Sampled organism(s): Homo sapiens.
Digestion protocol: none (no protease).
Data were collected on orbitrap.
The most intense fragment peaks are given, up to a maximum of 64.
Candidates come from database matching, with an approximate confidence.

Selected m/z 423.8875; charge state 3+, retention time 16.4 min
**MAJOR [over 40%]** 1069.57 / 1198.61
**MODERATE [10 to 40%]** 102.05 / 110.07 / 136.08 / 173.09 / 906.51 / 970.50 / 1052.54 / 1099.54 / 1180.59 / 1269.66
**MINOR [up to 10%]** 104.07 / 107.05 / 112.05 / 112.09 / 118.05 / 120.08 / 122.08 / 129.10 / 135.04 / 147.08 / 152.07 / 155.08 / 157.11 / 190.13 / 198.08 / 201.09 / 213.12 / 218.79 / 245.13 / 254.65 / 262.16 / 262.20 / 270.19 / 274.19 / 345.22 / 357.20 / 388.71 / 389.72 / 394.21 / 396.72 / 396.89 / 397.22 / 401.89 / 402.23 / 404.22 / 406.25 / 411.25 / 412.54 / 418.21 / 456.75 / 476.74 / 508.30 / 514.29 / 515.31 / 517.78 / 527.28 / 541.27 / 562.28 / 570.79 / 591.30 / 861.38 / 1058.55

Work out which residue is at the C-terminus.
V = valine.

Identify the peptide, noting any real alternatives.
AEYQRNPHRV
Posterior probability: 99%

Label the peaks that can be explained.
immonium E 102.05 | immonium H 110.07 | immonium R-NH3 112.09 | immonium Y 136.08 | a2+ 173.09 | b2+ 201.09 | y4++ 254.65 | y2+ 274.19 | y8+++ 357.20 | y6++ 389.72 | y3+ 411.25 | parent-NH3+++ 418.21 | y4+ 508.30 | internal YQRN 562.28 | y9-NH3++ 591.30 | y7+ 906.51 | y8-NH3+ 1052.54 | y8+ 1069.57 | y9-H2O+ 1180.59 | y9+ 1198.61